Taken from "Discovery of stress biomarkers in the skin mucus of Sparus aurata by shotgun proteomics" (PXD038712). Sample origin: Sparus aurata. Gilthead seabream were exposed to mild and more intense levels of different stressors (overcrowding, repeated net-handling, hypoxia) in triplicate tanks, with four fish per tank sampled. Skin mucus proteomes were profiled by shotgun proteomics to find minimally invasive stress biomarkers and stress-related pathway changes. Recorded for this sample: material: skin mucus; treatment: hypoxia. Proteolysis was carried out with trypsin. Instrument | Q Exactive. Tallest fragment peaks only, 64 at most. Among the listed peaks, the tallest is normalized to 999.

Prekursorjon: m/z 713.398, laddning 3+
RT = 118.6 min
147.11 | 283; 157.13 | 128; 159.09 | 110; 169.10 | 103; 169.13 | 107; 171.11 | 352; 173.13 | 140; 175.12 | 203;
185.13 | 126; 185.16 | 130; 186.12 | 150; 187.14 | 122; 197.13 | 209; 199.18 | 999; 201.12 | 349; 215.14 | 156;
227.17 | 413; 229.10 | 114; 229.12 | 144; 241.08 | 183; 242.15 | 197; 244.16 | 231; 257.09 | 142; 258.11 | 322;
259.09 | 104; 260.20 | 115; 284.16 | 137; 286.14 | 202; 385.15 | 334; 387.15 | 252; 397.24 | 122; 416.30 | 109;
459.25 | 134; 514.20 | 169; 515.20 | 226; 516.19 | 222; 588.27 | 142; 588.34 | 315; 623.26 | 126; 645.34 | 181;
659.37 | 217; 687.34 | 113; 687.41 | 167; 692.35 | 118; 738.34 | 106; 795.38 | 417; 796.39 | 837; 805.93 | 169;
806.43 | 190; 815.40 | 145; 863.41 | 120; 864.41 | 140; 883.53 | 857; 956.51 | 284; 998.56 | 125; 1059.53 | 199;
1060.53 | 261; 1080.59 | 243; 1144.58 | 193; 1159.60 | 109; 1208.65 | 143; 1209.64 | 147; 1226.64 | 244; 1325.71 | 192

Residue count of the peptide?
20 residues long.

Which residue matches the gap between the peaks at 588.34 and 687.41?
The residue matching the gap of 99.07 is valine (V), residue mass 99.07.

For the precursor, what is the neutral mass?
Result 2137.172 Da; calc: (m/z − 1.00728) × 3.

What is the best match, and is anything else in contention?
LITSIGDIVNNDPVVGDRLK 99%

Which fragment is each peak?
y1 = 147.11 | a2 = 199.18 | b2 = 227.17 | y2 = 260.20 | internal-IGD = 286.14 | b4-H2O = 397.24 | y3 = 416.30 | y5 = 588.34 | y6 = 687.41 | y15++ = 805.93 | y15++ isotope = 806.43 | y8 = 883.53 | y18++ = 956.51 | y9 = 998.56 | y11 = 1226.64 | y12 = 1325.71

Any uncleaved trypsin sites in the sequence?
Cleavage was missed after R18, for a total of 1.

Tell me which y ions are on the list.
y1, y2, y3, y5, y6, y8, y9, y11, y12, y15 and y18.

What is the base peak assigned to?
The ion a2 gives the peak at m/z 199.18; it corresponds to the first 2 residues (LI), charge 1+, minus CO.